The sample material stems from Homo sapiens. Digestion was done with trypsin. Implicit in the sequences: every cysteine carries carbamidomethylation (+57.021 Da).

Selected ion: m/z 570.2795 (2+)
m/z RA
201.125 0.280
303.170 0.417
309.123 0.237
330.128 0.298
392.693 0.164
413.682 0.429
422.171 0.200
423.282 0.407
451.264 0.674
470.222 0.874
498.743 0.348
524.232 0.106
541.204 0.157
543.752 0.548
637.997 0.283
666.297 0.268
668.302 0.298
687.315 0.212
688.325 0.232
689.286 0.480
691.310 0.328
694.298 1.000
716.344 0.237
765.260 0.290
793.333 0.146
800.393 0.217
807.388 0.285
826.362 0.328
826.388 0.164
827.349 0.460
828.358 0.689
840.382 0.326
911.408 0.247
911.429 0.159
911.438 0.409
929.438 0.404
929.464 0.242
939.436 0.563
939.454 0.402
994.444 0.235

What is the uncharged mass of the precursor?
1138.544 Da = 2 × (m/z − 1.00728).

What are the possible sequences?
SILHY(ph)IADK [near certain, 99%]

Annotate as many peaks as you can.
b2 = 201.125 | y6(2+) = 413.682 | b4 = 451.264 | y7(2+) = 470.222 | y5 = 689.286 | b5 = 694.298 | b6 = 807.388 | y6 = 826.362 | y7 = 939.436

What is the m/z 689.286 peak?
That peak, m/z 689.286, is y5: the last 5 residues (YIADK), charge 1+.

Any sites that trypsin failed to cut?
There are none.

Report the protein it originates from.
Glutathione S-transferase A4 (GSTA4, O15217), residues 70 to 78.